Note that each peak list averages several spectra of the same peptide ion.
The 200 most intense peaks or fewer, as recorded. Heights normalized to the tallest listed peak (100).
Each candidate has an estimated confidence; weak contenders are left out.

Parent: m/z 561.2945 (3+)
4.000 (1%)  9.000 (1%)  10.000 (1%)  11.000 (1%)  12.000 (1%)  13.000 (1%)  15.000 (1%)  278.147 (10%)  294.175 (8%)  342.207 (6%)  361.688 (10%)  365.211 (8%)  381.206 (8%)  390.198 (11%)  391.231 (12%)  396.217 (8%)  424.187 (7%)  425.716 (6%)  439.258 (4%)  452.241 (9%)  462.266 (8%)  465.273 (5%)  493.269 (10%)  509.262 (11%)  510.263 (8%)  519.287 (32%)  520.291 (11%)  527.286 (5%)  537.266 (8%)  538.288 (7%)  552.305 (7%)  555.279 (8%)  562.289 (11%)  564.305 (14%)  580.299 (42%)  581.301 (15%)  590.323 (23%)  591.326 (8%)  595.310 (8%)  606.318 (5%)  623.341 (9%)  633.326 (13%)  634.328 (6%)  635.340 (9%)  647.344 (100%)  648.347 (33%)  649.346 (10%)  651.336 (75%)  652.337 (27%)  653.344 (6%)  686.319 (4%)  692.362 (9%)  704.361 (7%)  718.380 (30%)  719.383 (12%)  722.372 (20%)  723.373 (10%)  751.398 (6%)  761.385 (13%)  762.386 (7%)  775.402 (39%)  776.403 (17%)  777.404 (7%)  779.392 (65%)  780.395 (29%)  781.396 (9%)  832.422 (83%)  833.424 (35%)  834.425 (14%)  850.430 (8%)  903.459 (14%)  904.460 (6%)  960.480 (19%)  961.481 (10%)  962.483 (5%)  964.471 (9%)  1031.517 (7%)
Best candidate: SPPVAGAAAGAGGAGAGALMK
Probability: 0.99
Competing matches: none close
Mods: none | Monoisotopic mass: 1680.8617 Da | Share of listed intensity explained: 88% | Backbone bonds with an ion: 16 of 20
What each peak is:
278.15 → y2
294.18 → internal PPV
365.21 → internal PPVA
381.21 → b4
391.23 → y3
396.22 → internal PVAGA
452.24 → b5
462.27 → y4
493.27 → internal PPVAGA
509.26 → b6
519.29 → y5
520.29 → y5+i
552.31 → a7
555.28 → prec-H2O^3
580.30 → b7
581.30 → b7+i
590.32 → y6
591.33 → y6+i
623.34 → a8
633.33 → b8-H2O
634.33 → b8-H2O+i
647.34 → y7
648.35 → y7+i
649.35 → y7+2i
651.34 → b8
652.34 → b8+i
653.34 → b8+2i
704.36 → b9-H2O
718.38 → y8
719.38 → y8+i
722.37 → b9
723.37 → b9+i
751.40 → a10
761.39 → b10-H2O
762.39 → b10-H2O+i
775.40 → y9
776.40 → y9+i
777.40 → y9+2i
779.39 → b10
780.40 → b10+i
781.40 → b10+2i
832.42 → y10
833.42 → y10+i
834.43 → y10+2i
850.43 → b11
903.46 → y11
904.46 → y11+i
960.48 → y12
961.48 → y12+i
962.48 → y12+2i
964.47 → b13
1031.52 → y13

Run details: The analysed material came from Zea mays. These are CID spectra.